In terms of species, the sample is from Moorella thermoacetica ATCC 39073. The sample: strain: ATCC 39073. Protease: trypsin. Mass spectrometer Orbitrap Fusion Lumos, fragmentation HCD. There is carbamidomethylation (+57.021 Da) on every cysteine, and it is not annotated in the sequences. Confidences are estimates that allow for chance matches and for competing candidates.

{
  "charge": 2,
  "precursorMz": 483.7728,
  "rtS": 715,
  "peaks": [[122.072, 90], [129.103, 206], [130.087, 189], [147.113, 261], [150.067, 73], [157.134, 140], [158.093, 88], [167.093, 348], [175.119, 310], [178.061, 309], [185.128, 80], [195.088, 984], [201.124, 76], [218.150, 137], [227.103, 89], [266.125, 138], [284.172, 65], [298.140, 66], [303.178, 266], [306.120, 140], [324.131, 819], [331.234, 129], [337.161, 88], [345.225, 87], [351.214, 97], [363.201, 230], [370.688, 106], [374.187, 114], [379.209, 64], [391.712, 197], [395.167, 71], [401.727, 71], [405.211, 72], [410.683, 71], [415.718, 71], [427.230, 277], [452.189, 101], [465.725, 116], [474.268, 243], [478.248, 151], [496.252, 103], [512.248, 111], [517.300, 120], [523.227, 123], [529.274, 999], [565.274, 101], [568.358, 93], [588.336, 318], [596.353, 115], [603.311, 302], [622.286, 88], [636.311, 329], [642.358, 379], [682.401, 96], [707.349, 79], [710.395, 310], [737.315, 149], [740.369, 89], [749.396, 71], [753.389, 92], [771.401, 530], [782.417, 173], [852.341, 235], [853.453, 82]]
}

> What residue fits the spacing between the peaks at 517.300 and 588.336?
Measured gap 71.036 versus residue mass 71.037: a match to alanine (A).

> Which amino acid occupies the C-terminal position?
It is lysine (K).

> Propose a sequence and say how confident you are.
1. IAGHAADLAK (99%)

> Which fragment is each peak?
mz,ion
636.311,b7
588.336,y6
427.230,y9(2+)
147.113,y1
363.201,y7(2+)
129.103,y1-H2O
391.712,y8(2+)
130.087,y1-NH3
782.417,y8
157.134,a2
266.125,internal AGH
218.150,y2
331.234,y3
517.300,y5
351.214,a4
337.161,internal AGHA
853.453,y9
185.128,b2
201.124,y2-NH3
395.167,internal HAAD
749.396,b8
379.209,b4
Apparently also in the isolation window: GHEIPEAGR [z=2] - y1 175.119, b2 195.088, y3 303.178, b3 324.131, y5 529.274, y6 642.358, y7 771.401